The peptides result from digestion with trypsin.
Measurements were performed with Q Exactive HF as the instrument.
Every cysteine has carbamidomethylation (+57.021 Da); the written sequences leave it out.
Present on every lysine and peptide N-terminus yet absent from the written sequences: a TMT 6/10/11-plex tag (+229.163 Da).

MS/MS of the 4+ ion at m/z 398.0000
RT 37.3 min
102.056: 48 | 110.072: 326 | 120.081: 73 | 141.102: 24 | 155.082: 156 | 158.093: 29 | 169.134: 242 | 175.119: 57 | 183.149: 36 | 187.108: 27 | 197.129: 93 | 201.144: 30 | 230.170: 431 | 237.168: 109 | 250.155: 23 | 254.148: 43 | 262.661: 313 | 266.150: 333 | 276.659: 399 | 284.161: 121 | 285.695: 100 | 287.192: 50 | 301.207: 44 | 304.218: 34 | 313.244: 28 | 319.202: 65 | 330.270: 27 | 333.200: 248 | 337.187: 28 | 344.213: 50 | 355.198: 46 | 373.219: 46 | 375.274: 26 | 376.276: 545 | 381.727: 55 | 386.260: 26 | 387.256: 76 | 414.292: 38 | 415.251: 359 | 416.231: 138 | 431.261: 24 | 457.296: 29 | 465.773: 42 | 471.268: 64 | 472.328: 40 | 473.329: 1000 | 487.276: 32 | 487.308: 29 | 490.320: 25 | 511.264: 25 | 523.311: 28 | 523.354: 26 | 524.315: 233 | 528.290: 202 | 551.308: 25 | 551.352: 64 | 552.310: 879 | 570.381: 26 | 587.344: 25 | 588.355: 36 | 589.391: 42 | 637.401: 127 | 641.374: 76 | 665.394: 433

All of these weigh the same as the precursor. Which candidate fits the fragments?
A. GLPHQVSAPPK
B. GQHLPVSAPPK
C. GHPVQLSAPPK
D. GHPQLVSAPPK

Answer: B
Matching the b and y ions to the spectrum gives 8 for A, 13 for B, 7 for C and 8 for D.

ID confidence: highly likely
Labelled peaks:
  110.072 Imm-H
  169.134 int. PV-CO
  187.108 int. VS
  197.129 int. PV
  230.170 tag ion
  237.168 y2(2+)
  266.150 int. APP
  276.659 b3(2+)
  284.161 int. PVS
  285.695 y3(2+)
  287.192 b1
  333.200 b4(2+)
  355.198 int. PVSA
  376.276 y1
  381.727 b5(2+)
  387.256 a2
  415.251 b2
  431.261 b6(2+)
  465.773 b7-H2O(2+)
  473.329 y2
  524.315 a3
  552.310 b3
  570.381 y3
  637.401 a4
  665.394 b4